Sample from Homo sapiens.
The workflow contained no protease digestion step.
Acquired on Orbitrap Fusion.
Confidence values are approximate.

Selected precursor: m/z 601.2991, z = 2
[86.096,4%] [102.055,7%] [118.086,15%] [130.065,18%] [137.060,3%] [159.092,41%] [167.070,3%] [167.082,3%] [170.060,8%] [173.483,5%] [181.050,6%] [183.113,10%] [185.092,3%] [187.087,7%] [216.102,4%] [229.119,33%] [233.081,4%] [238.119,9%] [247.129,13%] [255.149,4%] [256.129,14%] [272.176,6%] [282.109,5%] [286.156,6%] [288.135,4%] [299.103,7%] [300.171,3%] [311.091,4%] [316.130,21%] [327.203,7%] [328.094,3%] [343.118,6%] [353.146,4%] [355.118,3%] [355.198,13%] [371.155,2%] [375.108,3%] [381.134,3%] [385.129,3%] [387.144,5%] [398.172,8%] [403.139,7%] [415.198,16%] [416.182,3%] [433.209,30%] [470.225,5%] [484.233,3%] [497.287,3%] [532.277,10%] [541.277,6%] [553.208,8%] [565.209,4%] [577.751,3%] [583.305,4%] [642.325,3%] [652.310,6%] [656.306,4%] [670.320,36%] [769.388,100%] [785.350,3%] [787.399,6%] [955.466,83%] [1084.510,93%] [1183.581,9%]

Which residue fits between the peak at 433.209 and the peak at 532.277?
The residue matching the gap of 99.068 is valine (V), residue mass 99.068.

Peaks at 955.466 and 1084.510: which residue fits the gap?
Delta = 129.044; match: glutamate (E) (residue mass 129.043).

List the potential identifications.
WLDPSAVWEV (99%)

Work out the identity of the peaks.
* 118.086 = y1
* 247.129 = y2
* 433.209 = y3
* 532.277 = y4
* 787.399 = y7
* 300.171 = b2
* 415.198 = b3
* 670.320 = b6
* 769.388 = b7
* 955.466 = b8
* 1084.510 = b9
* 229.119 = y2-H2O
* 652.310 = b6-H2O
* 272.176 = a2
* 642.325 = a6
* 167.082 = int PS-H2O
* 185.092 = int PS
* 238.119 = int PSA-H2O
* 256.129 = int PSA
* 286.156 = int VW
* 288.135 = int WE-CO
* 316.130 = int WE
* 355.198 = int PSAV
* 371.155 = int DPSA
* 541.277 = int PSAVW
* 86.096 = imm L/I
* 102.055 = imm E
* 159.092 = imm W

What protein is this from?
DNA ligase 1 (LIG1, P18858), residues 835 to 844.

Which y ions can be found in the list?
y1, y2, y3, y4 and y7.

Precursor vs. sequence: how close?
From the calculated m/z, 601.2980, an error of +1.8 ppm follows.